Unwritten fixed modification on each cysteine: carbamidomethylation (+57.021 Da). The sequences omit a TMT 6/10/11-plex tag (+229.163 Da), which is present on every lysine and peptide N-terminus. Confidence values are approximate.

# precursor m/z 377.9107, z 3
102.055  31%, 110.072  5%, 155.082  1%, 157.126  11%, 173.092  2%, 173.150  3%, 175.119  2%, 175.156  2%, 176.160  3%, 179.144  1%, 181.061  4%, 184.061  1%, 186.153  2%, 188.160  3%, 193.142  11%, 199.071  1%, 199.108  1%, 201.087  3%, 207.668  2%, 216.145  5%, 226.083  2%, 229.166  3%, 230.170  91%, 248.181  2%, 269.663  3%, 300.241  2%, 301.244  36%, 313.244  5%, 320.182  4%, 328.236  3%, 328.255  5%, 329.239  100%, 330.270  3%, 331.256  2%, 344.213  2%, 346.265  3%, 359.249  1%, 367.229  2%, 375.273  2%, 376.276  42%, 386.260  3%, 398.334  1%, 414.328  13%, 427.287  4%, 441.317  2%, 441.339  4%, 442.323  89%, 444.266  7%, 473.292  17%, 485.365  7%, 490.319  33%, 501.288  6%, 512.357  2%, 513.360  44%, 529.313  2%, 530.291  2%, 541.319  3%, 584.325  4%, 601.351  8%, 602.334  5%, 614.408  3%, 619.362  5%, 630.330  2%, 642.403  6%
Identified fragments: 376.28: y1 +K, 490.32: y3 +GG, 619.36: y4 +E, 329.24: b1 +V, 442.32: b2 +L, 513.36: b3 +A, 642.40: b4 +E, 359.25: y1-NH3, 473.29: y3-NH3, 601.35: y4-H2O, 602.33: y4-NH3, 301.24: a1, 414.33: a2, 485.37: a3, 614.41: a4, 173.09: AE-CO internal, 201.09: AE internal, 102.06: Imm-E, 230.17: cleaved tag
Sequences that fit:
* VLAEGGK - likely, 65%
Measured neutral mass: 1130.710 Da

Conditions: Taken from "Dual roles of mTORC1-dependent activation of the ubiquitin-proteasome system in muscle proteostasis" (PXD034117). The biological source of the sample is Mus musculus. Conditions of this sample: material: skeletal muscle. The protein sample was treated with trypsin for digestion. Data acquired on Q Exactive HF.